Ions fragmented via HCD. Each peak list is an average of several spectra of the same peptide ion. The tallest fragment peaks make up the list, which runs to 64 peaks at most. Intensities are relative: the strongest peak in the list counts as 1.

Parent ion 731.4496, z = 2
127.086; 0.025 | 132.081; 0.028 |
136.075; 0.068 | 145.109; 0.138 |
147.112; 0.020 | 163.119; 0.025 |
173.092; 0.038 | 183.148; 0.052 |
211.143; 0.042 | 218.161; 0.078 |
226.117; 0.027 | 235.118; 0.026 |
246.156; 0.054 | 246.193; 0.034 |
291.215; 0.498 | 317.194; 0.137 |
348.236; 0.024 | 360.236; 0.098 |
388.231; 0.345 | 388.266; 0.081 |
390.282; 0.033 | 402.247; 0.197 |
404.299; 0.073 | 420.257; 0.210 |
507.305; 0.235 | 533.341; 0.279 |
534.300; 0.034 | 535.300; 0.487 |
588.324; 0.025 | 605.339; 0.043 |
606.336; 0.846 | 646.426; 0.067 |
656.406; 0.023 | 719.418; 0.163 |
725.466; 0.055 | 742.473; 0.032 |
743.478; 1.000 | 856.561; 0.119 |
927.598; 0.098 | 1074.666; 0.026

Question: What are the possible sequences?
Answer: [iTRAQ4plex]-TAAFAIPLLEK[iTRAQ4plex]
Confidence: 99%

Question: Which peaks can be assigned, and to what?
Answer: 291.215 (y1), 420.257 (y2), 533.341 (y3), 646.426 (y4), 743.478 (y5), 856.561 (y6), 927.598 (y7), 1074.666 (y8), 246.156 (b1), 317.194 (b2), 388.231 (b3), 535.300 (b4), 606.336 (b5), 719.418 (b6), 402.247 (y2-H2O), 725.466 (y5-H2O), 588.324 (b5-H2O), 218.161 (a1), 360.236 (a3), 507.305 (a4), 183.148 (internal-IP-CO), 211.143 (internal-IP), 145.109 (intact tag)

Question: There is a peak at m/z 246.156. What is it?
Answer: It is b1 at m/z 246.156: the first residue (T), charge 1+.

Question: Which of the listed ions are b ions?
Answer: b1, b2, b3, b4, b5 and b6.

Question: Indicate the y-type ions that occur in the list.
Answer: y1, y2, y3, y4, y5, y6, y7 and y8.